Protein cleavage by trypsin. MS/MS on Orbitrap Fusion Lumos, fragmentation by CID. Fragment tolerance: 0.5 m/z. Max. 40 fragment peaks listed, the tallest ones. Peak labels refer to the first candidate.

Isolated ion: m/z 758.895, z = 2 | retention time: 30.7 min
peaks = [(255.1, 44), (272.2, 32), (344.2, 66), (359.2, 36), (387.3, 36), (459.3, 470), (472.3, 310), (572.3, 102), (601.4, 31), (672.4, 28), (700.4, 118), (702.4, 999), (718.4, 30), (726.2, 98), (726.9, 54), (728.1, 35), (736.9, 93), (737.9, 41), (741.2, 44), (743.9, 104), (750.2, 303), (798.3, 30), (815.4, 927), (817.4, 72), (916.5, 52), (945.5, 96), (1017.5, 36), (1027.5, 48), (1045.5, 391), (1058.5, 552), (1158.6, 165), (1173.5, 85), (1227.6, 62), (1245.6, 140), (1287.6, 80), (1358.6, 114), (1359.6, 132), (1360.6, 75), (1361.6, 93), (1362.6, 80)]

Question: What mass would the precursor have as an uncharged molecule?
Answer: 1515.775 Da, found by subtracting 1.00728 from the m/z and multiplying the difference by 2.

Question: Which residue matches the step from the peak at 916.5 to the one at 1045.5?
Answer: gap=129.0; residue=glutamate (E); residue mass=129.0

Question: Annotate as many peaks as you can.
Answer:
m/z 272.2: y2
m/z 359.2: y3
m/z 472.3: y4
m/z 601.4: y5
m/z 702.4: y6
m/z 817.4: y7
m/z 945.5: y8
m/z 1058.5: y9
m/z 1173.5: y10
m/z 344.2: b1
m/z 459.3: b2
m/z 572.3: b3
m/z 700.4: b4
m/z 815.4: b5
m/z 916.5: b6
m/z 1045.5: b7
m/z 1158.6: b8
m/z 1245.6: b9
m/z 255.1: y2-NH3
m/z 798.3: b5-NH3
m/z 1027.5: b7-H2O
m/z 1227.6: b9-H2O
m/z 672.4: a4
m/z 1017.5: a7
m/z 750.2: precursor-H2O 2+

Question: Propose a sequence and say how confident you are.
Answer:
1. (tmt)-NDLQDTEISPR | very high, 99%

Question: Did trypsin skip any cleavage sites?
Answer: Zero.

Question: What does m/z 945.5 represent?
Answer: Peak m/z 945.5 -> y8: the last 8 residues (QDTEISPR), charge 1+.

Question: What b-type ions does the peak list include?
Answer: b1, b2, b3, b4, b5, b6, b7, b8 and b9.

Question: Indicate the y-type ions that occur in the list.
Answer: y2, y3, y4, y5, y6, y7, y8, y9 and y10.